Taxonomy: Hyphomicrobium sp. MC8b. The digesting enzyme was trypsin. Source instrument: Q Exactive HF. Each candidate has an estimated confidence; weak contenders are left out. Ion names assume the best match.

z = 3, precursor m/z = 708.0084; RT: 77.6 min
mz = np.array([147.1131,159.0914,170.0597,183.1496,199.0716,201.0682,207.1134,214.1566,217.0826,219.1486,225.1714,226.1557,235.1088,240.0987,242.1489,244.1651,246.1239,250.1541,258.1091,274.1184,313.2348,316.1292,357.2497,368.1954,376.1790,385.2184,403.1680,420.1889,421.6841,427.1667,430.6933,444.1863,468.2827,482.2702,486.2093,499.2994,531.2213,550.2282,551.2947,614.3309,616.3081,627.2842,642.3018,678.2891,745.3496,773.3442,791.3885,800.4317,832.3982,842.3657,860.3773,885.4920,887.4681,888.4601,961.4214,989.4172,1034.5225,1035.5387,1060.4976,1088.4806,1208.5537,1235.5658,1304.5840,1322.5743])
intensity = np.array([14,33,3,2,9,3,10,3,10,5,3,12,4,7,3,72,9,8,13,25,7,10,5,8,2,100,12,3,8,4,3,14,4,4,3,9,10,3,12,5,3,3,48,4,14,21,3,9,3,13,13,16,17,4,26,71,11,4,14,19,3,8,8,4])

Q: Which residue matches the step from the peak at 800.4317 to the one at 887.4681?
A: A residue mass of 87.0320, that of serine (S), matches the observed gap of 87.0364.

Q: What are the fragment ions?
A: 147.1131 is y1+ +K, 244.1651 is y2+ +P, 357.2497 is y3+ +I, 800.4317 is y6+ +WEQ, 887.4681 is y7+ +S, 1034.5225 is y8+ +F, 385.2184 is b3+ +RID, 482.2702 is b4+ +P, 642.3018 is b5+ +C[Carbamidomethyl], 773.3442 is b6+ +M, 860.3773 is b7+ +S, 430.6933 is b7++, 989.4172 is b8+ +E, 1088.4806 is b9+ +V, 1235.5658 is b10+ +F, 1322.5743 is b11+ +S, 226.1557 is y2-H2O+, 468.2827 is y4-NH3+, 368.1954 is b3-NH3+, 842.3657 is b7-H2O+, 421.6841 is b7-H2O++, 486.2093 is b8-H2O++, 1304.5840 is b11-H2O+, 745.3496 is a6+, 961.4214 is a8+, 1060.4976 is a9+, 199.0716 is internal-SE-H2O, 207.1134 is internal-FS-CO, 214.1566 is internal-QI-CO, 217.0826 is internal-SE, 235.1088 is internal-FS, 240.0987 is internal-EQ-H2O, 242.1489 is internal-QI, 246.1239 is internal-SW-CO, 258.1091 is internal-EQ, 274.1184 is internal-SW, 316.1292 is internal-WE, 444.1863 is internal-WEQ, 531.2213 is internal-SWEQ, 550.2282 is internal-FSWE, 159.0914 is imm W

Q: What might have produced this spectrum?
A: {"RIDPC[Carbamidomethyl]MSEVFSWEQIPK": 0.99}

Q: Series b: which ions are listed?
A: b3, b4, b5, b6, b7, b8, b9, b10 and b11.

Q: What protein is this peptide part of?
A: Crotonyl-CoA carboxylase/reductase (SAMN04488557_0099, A0A1I7MTN1, Hyphomicrobium facile), residues 381 to 397.

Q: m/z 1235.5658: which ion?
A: The peak at m/z 1235.5658 is assigned to b10+, which represents the first 10 residues (RIDPCMSEVF), charge 1+.